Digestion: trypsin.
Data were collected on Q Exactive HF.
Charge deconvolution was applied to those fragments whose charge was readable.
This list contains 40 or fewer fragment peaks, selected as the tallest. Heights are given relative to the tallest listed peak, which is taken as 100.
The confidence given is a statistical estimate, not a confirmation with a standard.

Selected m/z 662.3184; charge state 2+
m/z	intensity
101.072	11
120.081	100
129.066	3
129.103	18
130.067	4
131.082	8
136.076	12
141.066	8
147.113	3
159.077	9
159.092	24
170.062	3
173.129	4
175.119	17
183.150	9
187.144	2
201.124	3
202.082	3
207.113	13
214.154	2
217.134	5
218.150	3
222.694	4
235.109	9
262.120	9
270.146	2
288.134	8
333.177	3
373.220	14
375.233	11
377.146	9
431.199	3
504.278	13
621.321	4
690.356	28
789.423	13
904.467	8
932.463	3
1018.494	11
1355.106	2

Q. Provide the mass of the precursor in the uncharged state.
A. By the relation M = (m/z − 1.00728) × 2, M is 1322.622 Da.

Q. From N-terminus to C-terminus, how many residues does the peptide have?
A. It has 11 residues.

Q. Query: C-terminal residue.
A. That is arginine (R).

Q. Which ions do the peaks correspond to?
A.
175.119  y1 +R
375.233  y3 +TV
504.278  y4 +E
690.356  y5 +W
789.423  y6 +V
1018.494  y8 +ND
159.077  b2 +AS
141.066  b2-H2O
288.134  b3-H2O
131.082  a2
173.129  int TV-CO
201.124  int TV
207.113  int SF-CO
235.109  int SF
262.120  int FN
377.146  int FND
120.081  immonium F
159.092  immonium W

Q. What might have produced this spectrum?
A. ASFNDVWETVR (99%)

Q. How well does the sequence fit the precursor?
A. Theoretical m/z = 662.3200, thus error = -2.5 ppm.

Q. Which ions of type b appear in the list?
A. b2.

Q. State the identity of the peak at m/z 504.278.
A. Peak m/z 504.278 -> y4: the last 4 residues (ETVR), charge 1+.

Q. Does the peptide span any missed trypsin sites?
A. None were missed.